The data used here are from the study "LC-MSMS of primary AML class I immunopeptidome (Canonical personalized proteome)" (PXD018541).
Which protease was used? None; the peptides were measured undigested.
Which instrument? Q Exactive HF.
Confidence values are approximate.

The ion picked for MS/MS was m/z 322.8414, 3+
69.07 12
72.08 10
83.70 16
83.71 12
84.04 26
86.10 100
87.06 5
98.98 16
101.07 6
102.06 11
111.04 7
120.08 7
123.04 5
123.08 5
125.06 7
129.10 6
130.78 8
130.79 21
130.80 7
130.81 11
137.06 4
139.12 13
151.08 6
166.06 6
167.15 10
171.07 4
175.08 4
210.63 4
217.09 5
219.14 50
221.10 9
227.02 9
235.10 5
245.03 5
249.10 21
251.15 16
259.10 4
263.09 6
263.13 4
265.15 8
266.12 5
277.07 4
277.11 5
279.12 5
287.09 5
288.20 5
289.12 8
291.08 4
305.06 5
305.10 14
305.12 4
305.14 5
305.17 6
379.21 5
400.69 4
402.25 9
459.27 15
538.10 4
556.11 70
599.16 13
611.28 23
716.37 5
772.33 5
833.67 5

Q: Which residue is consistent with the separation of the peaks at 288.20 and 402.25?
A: The distance between the peaks is 114.05, which fits the residue mass of asparagine (N), 114.04.

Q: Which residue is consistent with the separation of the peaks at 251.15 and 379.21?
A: The residue mass of glutamine (Q) is 128.06, which matches the gap of 128.06.

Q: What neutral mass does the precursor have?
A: It is 965.502 Da, since (m/z − 1.00728) × 3 gives that value.

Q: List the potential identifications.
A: IHQEGNRL (prob. 0.99)

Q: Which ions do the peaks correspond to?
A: 84.04: Imm-E-H2O | 86.10: Imm-L/I | 87.06: Imm-N | 101.07: Imm-Q | 102.06: Imm-E | 251.15: b2 | 288.20: y2 | 379.21: b3 | 402.25: y3 | 459.27: y4 | 716.37: y6

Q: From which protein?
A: AH receptor-interacting protein (AIP, O00170), residues 182 to 189.